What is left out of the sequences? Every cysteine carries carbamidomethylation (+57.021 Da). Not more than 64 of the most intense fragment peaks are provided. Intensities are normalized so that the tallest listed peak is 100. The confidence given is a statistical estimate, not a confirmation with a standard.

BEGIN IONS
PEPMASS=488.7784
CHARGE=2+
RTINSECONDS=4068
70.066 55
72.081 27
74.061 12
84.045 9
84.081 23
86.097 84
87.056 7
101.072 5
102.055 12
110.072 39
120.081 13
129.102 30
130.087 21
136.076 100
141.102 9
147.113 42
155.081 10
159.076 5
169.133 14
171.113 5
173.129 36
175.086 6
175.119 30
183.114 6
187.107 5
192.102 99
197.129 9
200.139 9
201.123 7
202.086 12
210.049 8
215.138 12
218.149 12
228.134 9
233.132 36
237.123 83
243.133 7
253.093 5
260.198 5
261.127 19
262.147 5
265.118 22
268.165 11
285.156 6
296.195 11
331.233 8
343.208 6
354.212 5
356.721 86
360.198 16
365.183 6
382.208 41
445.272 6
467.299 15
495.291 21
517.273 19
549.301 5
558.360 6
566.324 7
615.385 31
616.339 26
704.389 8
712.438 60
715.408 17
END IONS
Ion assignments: 147.113 [y1] | 218.149 [y2] | 331.233 [y3] | 445.272 [y4] | 558.360 [y5] | 615.385 [y6] | 712.438 [y7] | 356.721 [y7++] | 265.118 [b2] | 129.102 [y1-H2O] | 130.087 [y1-NH3] | 200.139 [y2-H2O] | 201.123 [y2-NH3] | 237.123 [a2] | 155.081 [PG internal] | 171.113 [GL internal] | 228.134 [LN internal] | 268.165 [PGL internal] | 285.156 [GLN internal] | 382.208 [PGLN internal] | 495.291 [PGLNI internal] | 70.066 [imm P] | 74.061 [imm T] | 84.081 [imm K-NH3] | 86.097 [imm L/I] | 87.056 [imm N] | 136.076 [imm Y]
Best hit: YTPGLNIAK, 99%
Elemental formula: C45H73N11O13
Mass error: +3.4 ppm
Share of listed intensity explained: 58%
Cleavages seen: 7 of 8
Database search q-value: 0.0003
Protein: EGF-like domain-containing protein (kola-5, Q9XUF9)
Location: 1473-1481
Observed mass: 975.542 Da
Order not fixed by the main ion series: Y1-T2

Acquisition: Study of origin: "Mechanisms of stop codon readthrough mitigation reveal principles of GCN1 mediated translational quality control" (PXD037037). The study's record names Caenorhabditis elegans and Homo sapiens. Digestion was done with trypsin. Measured on Q Exactive HF (HCD).